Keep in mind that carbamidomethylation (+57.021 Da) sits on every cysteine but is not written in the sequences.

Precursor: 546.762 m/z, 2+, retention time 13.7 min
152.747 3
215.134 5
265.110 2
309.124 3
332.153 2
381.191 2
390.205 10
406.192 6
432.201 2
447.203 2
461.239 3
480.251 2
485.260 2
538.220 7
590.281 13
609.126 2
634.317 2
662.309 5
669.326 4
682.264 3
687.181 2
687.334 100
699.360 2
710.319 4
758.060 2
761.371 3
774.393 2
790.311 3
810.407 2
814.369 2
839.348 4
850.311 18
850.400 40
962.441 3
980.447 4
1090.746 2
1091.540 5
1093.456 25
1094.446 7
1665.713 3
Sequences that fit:
  LEYPEAGGTR 99%
Modifications: none | Chemical formula: C47H73N13O17 | Explained intensity: 58% | Backbone bonds with an ion: 5 of 9 | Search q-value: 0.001 | Source protein: Hydroxyphenylpyruvate reductase (PDIGIT_LOCUS14311, A0A9W4XUH6) | Protein positions: 31-40 | Taxon: Periconia digitata | Observed mass: 1091.509 Da | Specificity: one end was not made by the enzyme | Residues the ladder does not order: L1-E2, G7-R10
Ions assigned:
- 390.205: y4
- 461.239: y5
- 590.281: y6
- 687.334: y7
- 850.400: y8
- 406.192: b3
- 669.326: y7-H2O
- 215.134: a2

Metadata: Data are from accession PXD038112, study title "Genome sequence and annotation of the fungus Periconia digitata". Sample source (organism): Periconia digitata. Conditions of this sample: strain: Y3 (CNCM I-4278); material: mycelium. The proteins were cleaved with trypsin. Instrument: timsTOF Pro.